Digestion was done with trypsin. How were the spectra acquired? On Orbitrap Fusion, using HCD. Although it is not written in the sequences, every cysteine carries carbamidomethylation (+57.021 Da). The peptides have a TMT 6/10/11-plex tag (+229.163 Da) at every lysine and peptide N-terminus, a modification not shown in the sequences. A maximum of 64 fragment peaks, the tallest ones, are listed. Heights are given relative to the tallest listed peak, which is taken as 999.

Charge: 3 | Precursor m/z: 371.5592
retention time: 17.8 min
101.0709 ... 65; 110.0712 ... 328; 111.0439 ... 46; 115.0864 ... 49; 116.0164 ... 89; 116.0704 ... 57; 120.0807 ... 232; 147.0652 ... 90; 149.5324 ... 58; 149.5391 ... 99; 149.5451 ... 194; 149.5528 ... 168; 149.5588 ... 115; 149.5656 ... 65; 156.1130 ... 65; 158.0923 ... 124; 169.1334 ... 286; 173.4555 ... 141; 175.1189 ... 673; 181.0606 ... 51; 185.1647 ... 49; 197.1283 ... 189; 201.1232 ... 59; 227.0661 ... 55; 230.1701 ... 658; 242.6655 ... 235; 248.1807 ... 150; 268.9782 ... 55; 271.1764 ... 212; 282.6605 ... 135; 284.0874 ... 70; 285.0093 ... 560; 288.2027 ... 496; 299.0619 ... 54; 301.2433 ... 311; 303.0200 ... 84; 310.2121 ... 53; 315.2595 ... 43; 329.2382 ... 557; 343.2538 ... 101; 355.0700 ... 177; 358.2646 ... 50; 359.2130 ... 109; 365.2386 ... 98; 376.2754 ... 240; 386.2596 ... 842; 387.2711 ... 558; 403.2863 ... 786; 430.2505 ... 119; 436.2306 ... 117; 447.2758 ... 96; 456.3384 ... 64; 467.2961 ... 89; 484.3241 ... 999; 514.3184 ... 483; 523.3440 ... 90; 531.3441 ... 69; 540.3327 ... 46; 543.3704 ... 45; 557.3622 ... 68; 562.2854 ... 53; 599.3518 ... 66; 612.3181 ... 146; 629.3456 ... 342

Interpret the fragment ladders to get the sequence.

The precursor is at m/z 371.5592, its charge is 3+, and its neutral mass is 1111.656 Da.

From the C-terminus, the y series, with water plus one proton (19.018) as its origin:
y1 175.1189: +156.1011 = R
y2 288.2027: +113.0838 = L/I
y3 387.2711: +99.0684 = V
y4 484.3241: +97.0530 = P
y5 599.3518: +115.0277 = D
From: last y ion; to: whole peptide (MH+); difference: 513.31 = a gap (could be Q + R, after taking off the terminal +229.16, in either order)

b series, read from the N-terminus, beginning at a proton (1.007):
b1 329.2382: +328.2309 = V with the terminal +229.16
b2 386.2596: +57.0214 = G
b3 514.3184: +128.0588 = Q
b4 629.3456: +115.0272 = D

We match the spectrum to VGQDPVLR, calculated mass 1111.655 Da. The ladders do not distinguish L from I.

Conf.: firm
Marked peaks: y1 (175.1189), y2 (288.2027), y3 (387.2711), y4 (484.3241), y4 2+ (242.6655), y5 (599.3518), b1 (329.2382), b2 (386.2596), b3 (514.3184), b4 (629.3456), y1-NH3 (158.0923), y2-NH3 (271.1764), y4-NH3 (467.2961), b4-NH3 (612.3181), a1 (301.2433), a2 (358.2646), internal PV-CO (169.1334), internal PV (197.1283), internal PVL (310.2121), imm Q (101.0709), intact tag (230.1701)